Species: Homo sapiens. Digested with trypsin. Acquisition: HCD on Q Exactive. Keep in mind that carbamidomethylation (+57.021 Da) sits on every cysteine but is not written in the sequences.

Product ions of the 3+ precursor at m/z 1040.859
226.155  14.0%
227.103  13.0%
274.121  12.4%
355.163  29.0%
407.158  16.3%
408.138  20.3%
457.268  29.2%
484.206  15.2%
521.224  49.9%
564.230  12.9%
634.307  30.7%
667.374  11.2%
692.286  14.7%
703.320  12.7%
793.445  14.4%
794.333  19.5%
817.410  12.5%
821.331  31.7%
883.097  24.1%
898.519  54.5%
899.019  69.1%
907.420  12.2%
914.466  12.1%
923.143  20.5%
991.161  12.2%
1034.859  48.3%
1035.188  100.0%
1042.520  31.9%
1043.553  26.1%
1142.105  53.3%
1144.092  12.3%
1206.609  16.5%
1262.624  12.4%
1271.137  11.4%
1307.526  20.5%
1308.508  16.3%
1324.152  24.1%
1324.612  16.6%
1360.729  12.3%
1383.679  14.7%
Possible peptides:
1. QPEPEQEPGMSDPLPKPLRDPLPDPLLD [fairly high]
Modified residues: none; Calculated mass: 3119.5485 Da; Explained intensity: 60%; Cleavages seen: 7 of 27; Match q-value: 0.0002; Source protein: Pulmonary surfactant-associated protein B (SFTPB, P07988); Position in protein: 147-174; Species: Homo sapiens; Observed mass: 3119.555 Da; Peptide ends: one end was not made by the enzyme
Explained peaks:
m/z 226.155: int PK
m/z 227.103: int PE
m/z 355.163: b3
m/z 457.268: y4
m/z 564.230: b5-NH3
m/z 692.286: b6-NH3
m/z 793.445: y14++
m/z 821.331: b7-NH3
m/z 898.519: y16++
m/z 899.019: y16++ iso1
m/z 1034.859: parent-H2O+++
m/z 1035.188: parent-NH3+++
m/z 1142.105: y21++
m/z 1206.609: y22++
m/z 1307.526: b12-H2O
m/z 1308.508: b12-NH3
m/z 1324.152: b24-NH3++
m/z 1360.729: y12
m/z 1383.679: y25++